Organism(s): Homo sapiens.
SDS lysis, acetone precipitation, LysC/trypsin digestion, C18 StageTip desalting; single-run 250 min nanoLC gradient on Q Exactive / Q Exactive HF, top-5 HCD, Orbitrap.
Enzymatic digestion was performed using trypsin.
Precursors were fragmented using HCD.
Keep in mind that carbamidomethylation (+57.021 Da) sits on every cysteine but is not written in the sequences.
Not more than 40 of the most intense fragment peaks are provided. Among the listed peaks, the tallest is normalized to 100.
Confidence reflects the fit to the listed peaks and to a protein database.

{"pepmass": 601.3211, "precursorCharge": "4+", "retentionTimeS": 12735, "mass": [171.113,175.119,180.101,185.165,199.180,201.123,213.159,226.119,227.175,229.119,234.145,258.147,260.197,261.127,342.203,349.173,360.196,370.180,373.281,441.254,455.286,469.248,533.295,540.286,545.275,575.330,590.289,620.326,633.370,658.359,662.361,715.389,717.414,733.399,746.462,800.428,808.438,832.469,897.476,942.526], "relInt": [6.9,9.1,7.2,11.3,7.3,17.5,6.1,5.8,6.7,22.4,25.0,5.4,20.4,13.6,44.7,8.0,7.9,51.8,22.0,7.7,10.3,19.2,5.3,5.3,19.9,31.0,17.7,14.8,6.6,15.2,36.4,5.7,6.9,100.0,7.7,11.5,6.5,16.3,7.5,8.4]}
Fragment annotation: 234.145 y2 +SK; 349.173 y3 +D; 533.295 y5 +AL; 620.326 y6 +S; 808.438 y15²⁺; 261.127 b2 +IM[Oxidation]; 360.196 b3 +V; 545.275 b5 +AN; 658.359 b6 +I; 258.147 y5-H2O²⁺; 342.203 int. EVL
Proposed sequence: IM[Oxidation]VANIEEVLQRGEALSALDSK 90%
Protein: Vesicle-trafficking protein SEC22b (SEC22B, O75396) | Location: 148-169 | Organism: Homo sapiens | Measured neutral mass: 2401.255 Da | Order not shown by the fragments: I1-M2, A4-N5, E8-L16, A18-L19, S21-K22